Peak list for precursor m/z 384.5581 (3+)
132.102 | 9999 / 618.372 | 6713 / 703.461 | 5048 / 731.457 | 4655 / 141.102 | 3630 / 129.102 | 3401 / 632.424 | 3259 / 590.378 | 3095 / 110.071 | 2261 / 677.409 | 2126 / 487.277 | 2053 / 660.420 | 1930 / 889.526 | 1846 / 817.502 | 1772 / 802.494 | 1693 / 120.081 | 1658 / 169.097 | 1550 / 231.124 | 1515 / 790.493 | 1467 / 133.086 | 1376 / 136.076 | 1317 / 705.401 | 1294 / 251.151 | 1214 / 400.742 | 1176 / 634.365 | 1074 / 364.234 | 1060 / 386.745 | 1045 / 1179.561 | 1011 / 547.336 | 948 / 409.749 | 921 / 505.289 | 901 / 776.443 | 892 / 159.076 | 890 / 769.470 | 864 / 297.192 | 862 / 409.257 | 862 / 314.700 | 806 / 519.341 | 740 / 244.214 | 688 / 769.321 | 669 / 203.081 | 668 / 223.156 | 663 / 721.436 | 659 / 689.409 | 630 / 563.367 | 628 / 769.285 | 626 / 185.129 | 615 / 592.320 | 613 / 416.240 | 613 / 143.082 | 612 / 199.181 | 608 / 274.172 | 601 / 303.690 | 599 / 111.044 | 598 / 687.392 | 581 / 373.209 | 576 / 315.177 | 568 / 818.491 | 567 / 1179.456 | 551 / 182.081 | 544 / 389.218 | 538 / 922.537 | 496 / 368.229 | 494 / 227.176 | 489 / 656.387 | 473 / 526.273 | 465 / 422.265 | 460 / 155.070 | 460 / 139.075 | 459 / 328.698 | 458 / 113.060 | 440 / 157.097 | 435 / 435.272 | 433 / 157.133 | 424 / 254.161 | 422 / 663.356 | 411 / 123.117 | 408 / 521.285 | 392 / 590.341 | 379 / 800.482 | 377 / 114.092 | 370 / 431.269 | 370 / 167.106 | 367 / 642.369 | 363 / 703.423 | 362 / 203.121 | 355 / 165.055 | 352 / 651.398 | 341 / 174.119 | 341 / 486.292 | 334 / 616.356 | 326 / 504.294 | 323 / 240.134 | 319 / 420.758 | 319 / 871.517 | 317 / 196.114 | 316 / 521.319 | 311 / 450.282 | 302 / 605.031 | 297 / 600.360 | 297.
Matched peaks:
* 132.102 = y1 +L
* 169.097 = b2 +AP
* 240.134 = b3 +A
* 368.229 = b4 +K
* 505.289 = b5 +H
* 618.372 = b6 +L
* 731.457 = b7 +I
* 802.494 = b8 +A
* 889.526 = b9 +S
* 114.092 = y1-H2O
* 487.277 = b5-H2O
* 600.360 = b6-H2O
* 871.517 = b9-H2O
* 141.102 = a2
* 590.378 = a6
* 703.461 = a7
* 297.192 = internal PAK
* 364.234 = internal HLI
* 435.272 = internal HLIA
* 450.282 = internal AKHL
* 547.336 = internal PAKHL
* 660.420 = internal PAKHLI
* 110.071 = immonium H
Shortlist:
1. APAKHLIASML (prob. 0.99)
Modified residues: none
Chemical formula: C52H90N14O13S
Precursor error: -0.7 ppm
Share of listed intensity explained: 47%
Backbone bonds with an ion: 9 of 10
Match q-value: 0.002
Protein's organism: Homo sapiens
Neutral mass: 1150.652 Da

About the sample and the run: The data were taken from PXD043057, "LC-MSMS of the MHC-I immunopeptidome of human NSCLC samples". Sample: Homo sapiens. Experimental condition: material: lung tumor tissue; clinical group: non-small cell lung carcinoma; extract: MHC class I immunoprecipitation (W6/32), eluted peptides. The workflow contained no protease digestion step. Which instrument? orbitrap.